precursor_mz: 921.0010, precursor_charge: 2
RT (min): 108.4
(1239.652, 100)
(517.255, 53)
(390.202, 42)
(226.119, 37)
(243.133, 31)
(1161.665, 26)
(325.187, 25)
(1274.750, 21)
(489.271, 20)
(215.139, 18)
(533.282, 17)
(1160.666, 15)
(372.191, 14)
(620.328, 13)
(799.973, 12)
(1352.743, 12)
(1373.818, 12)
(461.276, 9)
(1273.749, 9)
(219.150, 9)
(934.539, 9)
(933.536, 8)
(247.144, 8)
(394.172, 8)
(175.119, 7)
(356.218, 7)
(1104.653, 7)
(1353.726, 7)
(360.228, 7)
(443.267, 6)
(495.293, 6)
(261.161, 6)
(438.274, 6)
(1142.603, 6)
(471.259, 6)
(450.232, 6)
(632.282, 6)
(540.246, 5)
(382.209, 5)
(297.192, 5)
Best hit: ELFVLPGGGLLIDGPGMR
ID confidence: good
Chemical formula: C84H137N21O23S | Precursor mass error: -2.3 ppm | Share of listed intensity explained: 64% | Cleavages seen: 8 of 17 | Protein's organism: Myxococcus xanthus
Peak identities: {"175.12": "y1+", "517.26": "y5+", "632.28": "y6+", "1142.60": "y12+", "1239.65": "y13+", "620.33": "y13++", "1352.74": "y14+", "243.13": "b2+", "390.20": "b3+", "489.27": "b4+", "372.19": "b3-H2O+", "471.26": "b4-H2O+", "215.14": "a2+", "461.28": "a4+", "219.15": "int. FV-CO", "247.14": "int. FV", "261.16": "int. LF", "325.19": "int. LPGG", "360.23": "int. LFV", "382.21": "int. PGGGL", "495.29": "int. PGGGLL"}
Likely co-fragmented peptide: EIPQVLGGLGISILSTSR/2 at m/z 920.53, with y4+ 450.23, y9+ 933.54, y12+ 1160.67, y13+ 1273.75

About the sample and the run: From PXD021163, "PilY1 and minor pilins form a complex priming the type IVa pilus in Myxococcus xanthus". Sample source (organism): Myxococcus xanthus DK 1622. Sample details: strain: DK1622 derivative. The proteins were cleaved with trypsin. The mass spectrometer was Q Exactive.